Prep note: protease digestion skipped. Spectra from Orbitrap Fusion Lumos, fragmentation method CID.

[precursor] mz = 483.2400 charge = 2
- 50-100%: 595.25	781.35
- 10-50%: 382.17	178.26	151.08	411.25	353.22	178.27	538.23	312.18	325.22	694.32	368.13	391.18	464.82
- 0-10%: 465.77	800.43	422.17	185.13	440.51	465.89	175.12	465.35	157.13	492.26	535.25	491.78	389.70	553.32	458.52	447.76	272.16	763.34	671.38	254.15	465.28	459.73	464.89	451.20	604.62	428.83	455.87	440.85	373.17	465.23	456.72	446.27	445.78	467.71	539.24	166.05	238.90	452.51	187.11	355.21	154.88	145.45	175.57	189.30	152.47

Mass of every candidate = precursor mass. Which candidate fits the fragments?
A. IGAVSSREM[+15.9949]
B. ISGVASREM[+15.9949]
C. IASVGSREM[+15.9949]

IASVGSREM[+15.9949], candidate C.

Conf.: 99%
Assignments:
157.13  a2+
166.05  y1+
185.13  b2+
187.11  int. SV
254.15  b3-H2O+
272.16  b3+
353.22  b4-H2O+
382.17  y7-H2O++
391.18  y7++
451.20  y3+
538.23  y4+
595.25  y5+
671.38  b7+
694.32  y6+
763.34  y7-H2O+
781.35  y7+
800.43  b8+